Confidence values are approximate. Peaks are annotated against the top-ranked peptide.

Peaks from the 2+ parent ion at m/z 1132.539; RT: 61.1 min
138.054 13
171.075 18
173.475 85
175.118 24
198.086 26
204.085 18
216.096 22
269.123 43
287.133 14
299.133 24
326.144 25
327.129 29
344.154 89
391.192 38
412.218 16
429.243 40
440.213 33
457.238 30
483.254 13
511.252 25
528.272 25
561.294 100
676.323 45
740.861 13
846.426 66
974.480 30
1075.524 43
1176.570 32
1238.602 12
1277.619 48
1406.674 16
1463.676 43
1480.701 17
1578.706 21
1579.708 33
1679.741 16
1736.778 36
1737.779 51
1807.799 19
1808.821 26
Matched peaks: 175.118 y1 +R, 391.192 y3 +SE, 561.294 y5 +GL, 676.323 y6 +D, 846.426 y8 +GL, 974.480 y9 +Q, 1075.524 y10 +T, 1176.570 y11 +T, 1277.619 y12 +T, 1406.674 y13 +E, 1463.676 y14 +G, 1578.706 y15 +D, 1679.741 y16 +T, 1736.778 y17 +G, 1807.799 y18 +A, 216.096 b2 +[+57.0215]-GT, 287.133 b3 +A, 344.154 b4 +G, 457.238 b5 +L, 528.272 b6 +A, 198.086 b2-H2O, 269.123 b3-H2O, 326.144 b4-H2O, 429.243 a5, 1579.708 y15 isotope, 1737.779 y17 isotope
Best hit: [+57.0215]-GTAGLAGTDGETTTQGLDGLSER
Est. probability: 55%
Also possible: none in contention
Precursor neutral mass: 2263.063 Da

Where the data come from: The material is from Labeo rohita. Recorded for this sample: material: intestine tissue; treatment: vehicle (PBS injection); time: 48 hours post infection. Proteolysis: trypsin. MS2 spectra: HCD, acquired on Orbitrap Fusion.